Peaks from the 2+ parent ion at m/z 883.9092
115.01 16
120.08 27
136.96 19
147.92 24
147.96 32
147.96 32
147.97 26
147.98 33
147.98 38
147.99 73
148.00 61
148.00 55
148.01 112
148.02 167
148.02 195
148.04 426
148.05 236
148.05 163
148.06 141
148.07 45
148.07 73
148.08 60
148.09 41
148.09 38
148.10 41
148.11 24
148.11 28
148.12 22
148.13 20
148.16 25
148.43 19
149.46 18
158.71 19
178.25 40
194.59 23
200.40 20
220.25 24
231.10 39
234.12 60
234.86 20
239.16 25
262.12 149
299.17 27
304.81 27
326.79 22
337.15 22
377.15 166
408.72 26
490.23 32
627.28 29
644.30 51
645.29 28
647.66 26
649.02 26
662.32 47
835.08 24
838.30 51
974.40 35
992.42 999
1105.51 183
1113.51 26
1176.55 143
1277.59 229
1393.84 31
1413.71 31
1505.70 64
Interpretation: VAFDGDAVLFSDESER[+10.0083] (very low, 30%); alternatively another sequence or form (medium, 70%)
Measured neutral mass: 1765.804 Da
What each peak is: 120.08 = F immonium, 490.23 = b5, 627.28 = y5-H2O, 645.29 = y5, 992.42 = y8, 1277.59 = y11

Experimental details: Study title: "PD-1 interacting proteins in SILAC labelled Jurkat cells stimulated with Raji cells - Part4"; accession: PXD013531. The biological material was derived from Homo sapiens. Sample details: strain: Jurkat T cells with heavy-labelled Raji B cells; material: PD-1-OST affinity-purified complexes from cell lysate; extract: Strep-Tactin affinity purification. The protease used was trypsin. MS instrument: Orbitrap Fusion Lumos. Fragments with a clear isotope pattern were recalculated as singly charged ions.